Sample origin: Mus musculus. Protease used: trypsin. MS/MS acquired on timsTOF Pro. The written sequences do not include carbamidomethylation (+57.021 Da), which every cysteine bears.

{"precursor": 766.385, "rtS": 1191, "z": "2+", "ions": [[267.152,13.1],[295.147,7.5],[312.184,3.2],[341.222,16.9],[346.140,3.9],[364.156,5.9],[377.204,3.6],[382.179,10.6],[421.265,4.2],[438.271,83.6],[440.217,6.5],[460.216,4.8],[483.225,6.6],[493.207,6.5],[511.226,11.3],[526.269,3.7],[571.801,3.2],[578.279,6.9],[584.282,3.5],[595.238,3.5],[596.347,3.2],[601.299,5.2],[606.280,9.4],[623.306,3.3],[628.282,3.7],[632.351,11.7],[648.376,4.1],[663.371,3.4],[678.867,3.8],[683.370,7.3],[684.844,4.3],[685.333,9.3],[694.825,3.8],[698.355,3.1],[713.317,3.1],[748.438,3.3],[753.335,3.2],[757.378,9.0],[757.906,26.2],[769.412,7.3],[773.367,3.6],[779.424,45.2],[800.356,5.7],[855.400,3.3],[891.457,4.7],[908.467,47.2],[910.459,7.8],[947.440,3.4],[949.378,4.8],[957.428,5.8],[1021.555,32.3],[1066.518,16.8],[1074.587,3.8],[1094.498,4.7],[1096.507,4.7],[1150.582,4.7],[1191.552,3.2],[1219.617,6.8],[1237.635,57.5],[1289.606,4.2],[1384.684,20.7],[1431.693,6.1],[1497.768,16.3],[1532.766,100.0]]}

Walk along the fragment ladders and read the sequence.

The uncharged mass of the precursor at m/z 766.385 (2+) is 1530.755 Da.

y ions read from the C-terminal end; the starting point is water plus a proton (19.018):
y? 341.222: +322.204 = a stretch of undetermined residues
y? 438.271: +97.049 = P
y? 632.351: +194.080 = a gap that may be G + H (this step gives no order)
y? 779.424: +147.073 = F
y? 908.467: +129.043 = E
y? 1021.555: +113.088 = L/I
y? 1150.582: +129.027 = E
y? 1384.684: +234.102 = a gap that may be A + Y, or F + S, or H + P (this step gives no order)
Gap from the last y ion to MH+: 147.08 = F

With a proton (1.007) as the starting point, the b ladder from the N-terminus reads:
b2 295.147: +294.140 = a mass that would fit F + F
b3 382.179: +87.032 = S
b4 511.226: +129.047 = E
b6 753.335: +242.109 = a gap that may be E + L/I, or N + Q (this step gives no order)
b8 957.428: +204.093 = a gap that may be F + G (this step gives no order)
b9 1094.498: +137.070 = H
b10 1191.552: +97.054 = P
Gap between the last b ion and the whole peptide (MH+, less water): 322.20 = a stretch of undetermined residues

b 295.147 plus y 1384.684 differs from the neutral mass plus two protons by 147.06 = F
b 957.428 plus y 632.351 differs from the neutral mass plus two protons by 57.01 = G

That gives FFSELEFGHP{322.204}; these steps do not settle the rest. Any L could be I.

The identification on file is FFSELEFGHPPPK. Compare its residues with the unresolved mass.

322.204 = PPK (calculated 322.200)
Its calculated mass is 1530.751 Da, and the precursor gives 1530.755.

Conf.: confident
Fragment annotation: a2 = 267.152 | b2 = 295.147 | y3 = 341.222 | b3 = 382.179 | y4 = 438.271 | a4 = 483.225 | b4-H2O = 493.207 | b4 = 511.226 | y6 = 632.351 | b6 = 753.335 | precursor-H2O^2 = 757.378 | y7 = 779.424 | y8 = 908.467 | b8 = 957.428 | y9 = 1021.555 | b9 = 1094.498 | y10 = 1150.582 | b10 = 1191.552 | y11-H2O = 1219.617 | y11 = 1237.635 | y12 = 1384.684